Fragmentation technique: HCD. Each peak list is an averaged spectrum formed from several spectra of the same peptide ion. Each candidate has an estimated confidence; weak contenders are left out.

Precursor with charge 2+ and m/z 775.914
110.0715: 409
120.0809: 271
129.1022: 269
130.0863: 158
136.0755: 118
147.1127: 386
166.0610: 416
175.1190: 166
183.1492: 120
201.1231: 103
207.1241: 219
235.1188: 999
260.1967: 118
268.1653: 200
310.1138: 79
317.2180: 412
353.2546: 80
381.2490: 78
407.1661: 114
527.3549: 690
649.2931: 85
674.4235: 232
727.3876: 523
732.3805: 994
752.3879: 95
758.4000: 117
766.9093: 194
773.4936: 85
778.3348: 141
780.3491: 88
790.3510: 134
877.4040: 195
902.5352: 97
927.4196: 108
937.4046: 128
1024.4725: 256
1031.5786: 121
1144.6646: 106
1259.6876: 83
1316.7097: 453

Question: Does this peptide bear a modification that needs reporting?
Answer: No modifications to list.

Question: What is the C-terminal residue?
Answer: Lysine [K].

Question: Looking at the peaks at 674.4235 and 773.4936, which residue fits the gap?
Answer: Gap of 99.0701 observed, consistent with residue mass 99.0684 for valine (V).

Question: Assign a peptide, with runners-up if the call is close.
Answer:
- PHGDLEEVFPIGLK	99%

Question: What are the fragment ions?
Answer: 147.1127 (y1 +K); 260.1967 (y2 +L); 317.2180 (y3 +G); 527.3549 (y5 +PI); 674.4235 (y6 +F); 773.4936 (y7 +V); 902.5352 (y8 +E); 1031.5786 (y9 +E); 1144.6646 (y10 +L); 1259.6876 (y11 +D); 1316.7097 (y12 +G); 727.3876 (y13²⁺ +H); 235.1188 (b2 +PH); 407.1661 (b4 +GD); 649.2931 (b6 +LE); 778.3348 (b7 +E); 877.4040 (b8 +V); 1024.4725 (b9 +F); 129.1022 (y1-H2O); 130.0863 (y1-NH3); 207.1241 (a2); 766.9093 (precursor-H2O²⁺); 268.1653 (int(PIG)); 310.1138 (int(HGD)); 381.2490 (int(PIGL)); 110.0715 (immonium H); 120.0809 (immonium F)

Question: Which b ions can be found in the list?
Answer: b2, b4, b6, b7, b8 and b9.